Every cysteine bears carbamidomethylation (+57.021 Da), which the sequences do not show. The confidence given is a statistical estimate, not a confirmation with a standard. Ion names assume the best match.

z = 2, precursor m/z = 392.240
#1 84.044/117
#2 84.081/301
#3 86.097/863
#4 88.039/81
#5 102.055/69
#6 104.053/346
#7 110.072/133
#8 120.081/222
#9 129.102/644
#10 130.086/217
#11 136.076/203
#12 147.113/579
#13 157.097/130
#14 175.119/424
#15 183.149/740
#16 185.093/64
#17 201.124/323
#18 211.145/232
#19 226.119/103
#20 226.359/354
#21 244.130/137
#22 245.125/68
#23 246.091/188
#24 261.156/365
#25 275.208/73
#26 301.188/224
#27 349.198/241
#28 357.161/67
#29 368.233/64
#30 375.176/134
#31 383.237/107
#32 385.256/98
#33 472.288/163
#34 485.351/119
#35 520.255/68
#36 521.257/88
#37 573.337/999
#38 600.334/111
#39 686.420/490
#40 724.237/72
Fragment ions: 175.119: y(1) +R; 385.256: y(3) +PL; 472.288: y(4) +S; 573.337: y(5) +T; 686.420: y(6) +L; 211.145: b(2) +PL; 368.233: y(3)-NH3; 183.149: a(2); 383.237: prec-H2O++; 157.097: int. SP-CO; 185.093: int. SP; 86.097: imm L/I
Proposed peptides:
  PLTSPLR (0.85)
PTMs: none | Molecular formula: C35H62N10O10 | Share of listed intensity explained: 44% | Stretches of unproven order: P5-L6

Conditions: Species: Homo sapiens. Experimental condition: strain: MCF7; material: cells; extract: pan-14-3-3 immunoprecipitation. Protease used: trypsin. The measurements used Orbitrap Exploris 480 as the mass spectrometer and HCD for fragmentation.